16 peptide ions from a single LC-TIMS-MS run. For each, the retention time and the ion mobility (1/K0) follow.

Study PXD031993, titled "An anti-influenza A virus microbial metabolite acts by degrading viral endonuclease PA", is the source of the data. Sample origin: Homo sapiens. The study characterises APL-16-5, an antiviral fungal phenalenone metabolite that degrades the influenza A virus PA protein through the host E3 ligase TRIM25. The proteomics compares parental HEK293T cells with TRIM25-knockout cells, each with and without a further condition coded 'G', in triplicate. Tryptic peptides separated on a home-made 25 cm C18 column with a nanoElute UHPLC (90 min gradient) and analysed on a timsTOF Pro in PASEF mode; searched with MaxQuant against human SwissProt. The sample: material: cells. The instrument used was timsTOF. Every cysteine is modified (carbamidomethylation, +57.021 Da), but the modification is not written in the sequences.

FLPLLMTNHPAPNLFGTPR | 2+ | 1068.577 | 77.3 min | 1.282
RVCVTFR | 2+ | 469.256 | 16.0 min | 0.838
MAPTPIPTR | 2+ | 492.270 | 24.0 min | 0.825
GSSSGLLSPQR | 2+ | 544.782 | 18.6 min | 0.880
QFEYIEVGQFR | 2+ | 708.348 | 57.4 min | 1.007
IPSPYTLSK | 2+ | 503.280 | 32.3 min | 0.842
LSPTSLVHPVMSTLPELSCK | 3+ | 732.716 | 67.1 min | 0.920
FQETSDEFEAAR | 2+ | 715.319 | 25.8 min | 1.002
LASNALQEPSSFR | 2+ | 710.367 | 33.7 min | 0.988
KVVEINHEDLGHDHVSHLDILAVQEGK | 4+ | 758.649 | 36.8 min | 0.977
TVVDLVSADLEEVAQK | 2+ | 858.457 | 77.6 min | 1.104
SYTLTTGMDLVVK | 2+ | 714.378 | 59.4 min | 1.034
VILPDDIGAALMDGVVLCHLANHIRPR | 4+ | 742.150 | 83.2 min | 0.992
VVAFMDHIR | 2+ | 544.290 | 34.9 min | 0.918
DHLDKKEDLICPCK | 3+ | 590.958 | 14.6 min | 0.865
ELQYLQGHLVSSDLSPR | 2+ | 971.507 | 47.7 min | 1.199